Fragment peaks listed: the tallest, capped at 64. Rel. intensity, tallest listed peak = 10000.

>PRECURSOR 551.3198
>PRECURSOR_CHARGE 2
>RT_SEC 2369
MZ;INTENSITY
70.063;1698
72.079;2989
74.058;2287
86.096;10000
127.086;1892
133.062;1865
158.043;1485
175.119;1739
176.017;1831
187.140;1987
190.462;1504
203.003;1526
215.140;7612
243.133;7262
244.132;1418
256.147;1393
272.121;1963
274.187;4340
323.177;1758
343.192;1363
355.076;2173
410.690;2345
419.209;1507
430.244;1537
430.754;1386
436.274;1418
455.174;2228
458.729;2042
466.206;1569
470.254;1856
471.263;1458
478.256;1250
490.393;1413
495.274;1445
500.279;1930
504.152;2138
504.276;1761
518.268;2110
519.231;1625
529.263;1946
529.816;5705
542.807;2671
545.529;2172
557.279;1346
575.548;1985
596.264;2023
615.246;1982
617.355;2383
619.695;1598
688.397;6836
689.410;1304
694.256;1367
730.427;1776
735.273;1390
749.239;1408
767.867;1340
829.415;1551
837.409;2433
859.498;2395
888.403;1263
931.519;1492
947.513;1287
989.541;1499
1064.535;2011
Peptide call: IEK[Carbamyl]AIEVTR (prob. 0.90)
Modified residues: carbamylation on K3
Theoretical neutral mass: 1100.6190 Da
Bonds covered: 5 of 8
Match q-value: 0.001
From protein: Nodulation protein (cysH, I3R3J2)
Location: 31-39
Protein's organism: Haloferax mediterranei
Measured neutral mass: 1100.625 Da
Identified fragments: 175.119 [y1], 504.276 [y4], 617.355 [y5], 688.397 [y6], 859.498 [y7], 243.133 [b2], 244.132 [y4-NH3^2+], 215.140 [a2], 542.807 [parent-NH3^2+], 72.079 [imm V], 86.096 [imm L/I]

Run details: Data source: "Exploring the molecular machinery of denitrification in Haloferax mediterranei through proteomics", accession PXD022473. Sample species: Haloferax mediterranei ATCC 33500. The peptides come from proteins digested with trypsin. Peptides were fragmented with CID.